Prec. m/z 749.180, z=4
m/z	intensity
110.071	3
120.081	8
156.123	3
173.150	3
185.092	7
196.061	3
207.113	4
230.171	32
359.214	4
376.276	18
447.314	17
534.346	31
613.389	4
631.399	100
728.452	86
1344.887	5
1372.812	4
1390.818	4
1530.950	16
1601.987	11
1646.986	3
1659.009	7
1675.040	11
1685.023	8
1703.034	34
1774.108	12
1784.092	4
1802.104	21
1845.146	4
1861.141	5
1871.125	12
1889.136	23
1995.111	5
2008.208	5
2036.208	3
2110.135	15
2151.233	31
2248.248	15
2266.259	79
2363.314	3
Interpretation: [TMT6plex]-ETGK[TMT6plex]LK[TMT6plex]GEATVSFDDPPSAK[TMT6plex] [0.99]
Elemental formula: C122[13C]16H225N27[15N]4O41 | Theoretical neutral mass: 2992.6892 Da | Bond coverage: 14 of 19 | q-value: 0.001 | Precursor neutral mass: 2992.691 Da
Fragment annotation: 376.28 y1, 447.31 y2, 534.35 y3, 631.40 y4, 728.45 y5, 359.21 b1, 1344.89 b6, 1530.95 b8, 1601.99 b9, 1703.03 b10, 1802.10 b11, 1889.14 b12, 2036.21 b13, 2151.23 b14, 2266.26 b15, 2363.31 b16, 613.39 y4-18, 1685.02 b10-18, 1784.09 b11-18, 1871.13 b12-18, 2248.25 b15-18, 1675.04 a10, 1774.11 a11, 1861.14 a12, 2008.21 a13, 185.09 internal PS, 120.08 imm(F), 230.17 tag ion

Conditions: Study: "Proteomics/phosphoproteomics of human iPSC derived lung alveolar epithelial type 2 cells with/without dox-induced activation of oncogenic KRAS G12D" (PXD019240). Taxon: Homo sapiens. Conditions of this sample: strain: iPSC line with NKX2-1 GFP and SFTPC tdTomato reporters; material: iPSC-derived alveolar epithelial type 2 cells; genotype: doxycycline-inducible KRAS G12D in AAVS1; extract: whole proteome; tmt mix: doxycycline vs vehicle. Protease used: trypsin. Measured on Q Exactive HF-X. The software merged each recognised isotope cluster into one peak at charge 1.